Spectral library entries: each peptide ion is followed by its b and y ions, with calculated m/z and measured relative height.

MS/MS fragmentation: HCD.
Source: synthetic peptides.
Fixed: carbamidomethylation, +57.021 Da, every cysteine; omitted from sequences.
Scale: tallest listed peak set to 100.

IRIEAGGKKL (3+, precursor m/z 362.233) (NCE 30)
132.102 8 y1
223.160 7 y4 2+
251.671 27 y5 2+
256.663 18 b4 2+
260.197 36 y2
270.192 55 b2
287.190 22 y6 2+
383.277 28 b3
388.292 5 y3
413.251 3 b8 2+
445.313 14 y4
477.298 18 b9 2+
486.303 83 y9 2+
502.335 46 y5
512.319 100 b4
573.372 23 y6
583.356 13 b5
640.378 5 b6
697.399 8 b7
702.414 5 y7
825.494 13 b8

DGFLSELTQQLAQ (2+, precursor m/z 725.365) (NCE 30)
147.076 100 y1
173.056 2 b2
218.114 59 y2
320.124 47 b3
331.198 6 y3
433.208 11 b4
459.256 9 y4
520.240 5 b5
587.315 4 y5
649.283 9 b6
688.362 4 y6
762.367 10 b7
863.415 8 b8
930.489 4 y8
991.473 4 b9
1017.521 2 y9
1119.532 10 b10
1232.616 5 b11

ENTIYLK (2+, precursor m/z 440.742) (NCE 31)
147.113 71 y1
244.093 5 b2
260.197 53 y2
345.140 3 b3
423.260 100 y3
536.344 20 y4
637.392 20 y5
751.435 5 y6

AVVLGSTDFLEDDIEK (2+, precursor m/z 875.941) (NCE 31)
147.113 6 y1
171.113 76 b2
270.181 100 b3
276.155 8 y2
383.265 7 b4
389.239 8 y3
504.266 17 y4
619.293 20 y5
741.354 3 y13 2+
748.336 26 y6
861.420 26 y7
1008.488 26 y8
1123.515 22 y9
1224.563 19 y10
1311.595 22 y11
1368.617 77 y12
1481.701 21 y13
1580.769 4 y14

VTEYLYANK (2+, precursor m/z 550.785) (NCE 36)
147.113 19 y1
201.123 44 b2
261.156 75 y2
330.166 6 b3
332.193 80 y3
495.256 100 y4
608.340 50 y5
771.404 61 y6
900.446 41 y7
1001.494 32 y8

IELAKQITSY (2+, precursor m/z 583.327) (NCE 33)
182.081 58 y1
243.134 100 b2
269.113 55 y2
356.218 15 b3
370.161 8 y3
427.255 8 b4
449.274 2 b8 2+
555.350 8 b5
611.304 3 y5
683.409 26 b6
739.398 22 y6
796.493 13 b7
810.436 22 y7
897.540 11 b8
923.520 44 y8
984.572 3 b9
1052.562 10 y9

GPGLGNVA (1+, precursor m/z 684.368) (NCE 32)
155.081 38 b2
189.123 13 y2
212.103 100 b3
325.187 62 b4
360.188 8 y4
382.208 37 b5
496.251 29 b6
595.320 69 b7
627.346 21 y7

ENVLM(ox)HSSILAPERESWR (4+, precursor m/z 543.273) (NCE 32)
175.119 8 y1
244.093 11 b2
320.495 4 y7 3+
343.161 2 b3
367.191 5 y5 2+
448.230 3 y3
480.238 36 y7 2+
515.757 43 y8 2+
523.271 29 y13 3+
572.299 100 y9 2+
603.965 5 b16 3+
606.308 1 b11 2+
609.977 44 y15 3+
628.841 17 y10 2+
643.000 16 y16 3+
672.357 26 y11 2+
681.014 4 y17 3+
715.873 42 y12 2+
733.374 1 y5
784.402 34 y13 2+
857.920 3 y14 2+
914.462 1 y15 2+

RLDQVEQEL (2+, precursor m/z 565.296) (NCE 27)
132.102 33 y1
261.145 10 y2
270.192 4 b2
306.677 9 b5 2+
371.198 32 b6 2+
385.219 12 b3
389.203 8 y3
435.227 8 b7 2+
499.749 16 b8 2+
513.278 29 b4
518.246 3 y4
612.346 87 b5
741.389 100 b6
869.448 98 b7
998.490 58 b8

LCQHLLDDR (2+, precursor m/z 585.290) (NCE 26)
175.119 26 y1
274.122 36 b2
290.146 100 y2
384.704 7 y6 2+
402.181 11 b3
405.173 14 y3
440.721 6 b7 2+
448.733 14 y7 2+
518.257 39 y4
528.748 59 y8 2+
539.240 19 b4
631.341 42 y5
652.324 34 b5
765.408 15 b6
768.400 55 y6
880.435 69 b7
896.458 53 y7
995.461 12 b8
1056.489 5 y8